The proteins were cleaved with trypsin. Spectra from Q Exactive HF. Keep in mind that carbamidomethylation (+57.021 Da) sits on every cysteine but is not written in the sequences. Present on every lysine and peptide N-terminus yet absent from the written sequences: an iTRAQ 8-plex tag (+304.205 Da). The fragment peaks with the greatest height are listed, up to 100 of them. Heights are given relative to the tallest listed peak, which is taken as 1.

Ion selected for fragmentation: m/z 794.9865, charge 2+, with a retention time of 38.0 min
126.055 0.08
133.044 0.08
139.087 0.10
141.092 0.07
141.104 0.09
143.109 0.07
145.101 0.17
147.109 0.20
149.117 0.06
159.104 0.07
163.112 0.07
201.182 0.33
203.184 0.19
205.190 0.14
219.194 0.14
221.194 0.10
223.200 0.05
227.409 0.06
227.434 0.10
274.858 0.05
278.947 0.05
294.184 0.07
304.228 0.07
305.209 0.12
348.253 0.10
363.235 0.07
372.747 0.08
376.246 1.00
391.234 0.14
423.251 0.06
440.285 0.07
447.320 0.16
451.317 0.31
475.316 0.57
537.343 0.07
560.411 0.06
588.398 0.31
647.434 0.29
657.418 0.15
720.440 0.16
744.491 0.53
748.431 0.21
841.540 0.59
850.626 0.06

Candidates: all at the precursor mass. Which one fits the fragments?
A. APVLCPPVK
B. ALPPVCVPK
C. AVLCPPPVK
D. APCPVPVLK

Best fit: C
In terms of matched b and y ions, the counts are 5 for A, 3 for B, 9 for C and 2 for D.

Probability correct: 99%
Explained peaks: 133.044 immonium C(cam), 305.209 tag ion, 348.253 a1, 372.747 y4^2, 376.246 b1, 391.234 internal PPPV, 447.320 a2, 451.317 y1, 475.316 b2, 588.398 b3, 647.434 y3, 744.491 y4, 748.431 b4, 841.540 y5